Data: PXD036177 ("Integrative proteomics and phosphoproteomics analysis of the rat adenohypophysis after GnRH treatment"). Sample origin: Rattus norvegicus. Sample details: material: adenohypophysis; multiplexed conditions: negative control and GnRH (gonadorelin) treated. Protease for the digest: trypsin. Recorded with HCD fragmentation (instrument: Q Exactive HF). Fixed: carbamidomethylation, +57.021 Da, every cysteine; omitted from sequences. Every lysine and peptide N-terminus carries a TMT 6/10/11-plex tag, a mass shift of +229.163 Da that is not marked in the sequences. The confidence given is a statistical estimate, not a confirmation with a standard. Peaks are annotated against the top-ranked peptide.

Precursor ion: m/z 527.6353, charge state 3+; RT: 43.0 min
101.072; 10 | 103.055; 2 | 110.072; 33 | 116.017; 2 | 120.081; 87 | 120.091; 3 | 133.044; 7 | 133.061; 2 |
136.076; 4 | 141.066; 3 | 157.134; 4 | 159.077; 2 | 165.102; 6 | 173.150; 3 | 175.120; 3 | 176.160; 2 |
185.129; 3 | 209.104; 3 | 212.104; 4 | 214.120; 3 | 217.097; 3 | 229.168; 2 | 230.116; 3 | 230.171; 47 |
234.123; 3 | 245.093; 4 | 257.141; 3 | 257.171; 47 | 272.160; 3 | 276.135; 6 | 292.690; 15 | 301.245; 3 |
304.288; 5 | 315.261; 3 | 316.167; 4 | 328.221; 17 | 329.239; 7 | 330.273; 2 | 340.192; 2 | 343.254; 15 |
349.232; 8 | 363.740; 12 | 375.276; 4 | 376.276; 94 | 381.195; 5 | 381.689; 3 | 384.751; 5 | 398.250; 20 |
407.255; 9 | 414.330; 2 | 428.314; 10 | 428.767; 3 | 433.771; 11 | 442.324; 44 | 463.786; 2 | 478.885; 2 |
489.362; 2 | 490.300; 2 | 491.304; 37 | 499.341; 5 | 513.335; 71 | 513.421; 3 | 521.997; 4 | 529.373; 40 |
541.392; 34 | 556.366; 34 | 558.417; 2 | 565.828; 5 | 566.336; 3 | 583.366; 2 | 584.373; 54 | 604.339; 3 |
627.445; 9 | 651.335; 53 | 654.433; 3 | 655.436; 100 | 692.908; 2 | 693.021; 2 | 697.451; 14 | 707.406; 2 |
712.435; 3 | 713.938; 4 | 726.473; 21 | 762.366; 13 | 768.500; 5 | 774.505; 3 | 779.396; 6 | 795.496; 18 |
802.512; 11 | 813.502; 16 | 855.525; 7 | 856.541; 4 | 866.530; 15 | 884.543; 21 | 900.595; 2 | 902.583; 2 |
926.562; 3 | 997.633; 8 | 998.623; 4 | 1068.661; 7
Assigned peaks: 101.07 imm. Q, 120.08 imm. F, 133.04 imm. C(cam), 230.17 intact tag, 315.26 a1+, 343.25 b1+, 376.28 y1+, 381.20 y4-H2O++, 381.69 y4-NH3++, 414.33 a2+, 442.32 b2+, 491.30 y2+, 541.39 b3+, 627.45 a4+, 651.34 y3+, 655.44 b4+, 762.37 y4-NH3+, 774.51 a5+, 779.40 y4+, 802.51 b5+
Suggested sequence: LVVNFQCDK [99%]
Molecular formula: C65[13C]8H119N15[15N]2O19S
Theoretical neutral mass: 1579.8798 Da
Share of listed intensity explained: 46%
Bonds covered: 8 of 8
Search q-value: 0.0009
From protein: Protein-glutamine gamma-glutamyltransferase 2 (Tgm2, Q9WVJ6)
Protein positions: 663-671
Taxon: Rattus norvegicus
Precursor neutral mass: 1579.884 Da
Residues the ladder does not order: none
Probably co-isolated: VVAGVASALAHK/3 at m/z 527.67, with 513.34 y2+, 556.37 b4+, 584.37 y3+, 726.47 b6+, 768.50 y5+, 813.50 b7+, 855.53 y6+, 884.54 b8+, 926.56 y7+, 997.63 b9+, 1068.66 b10+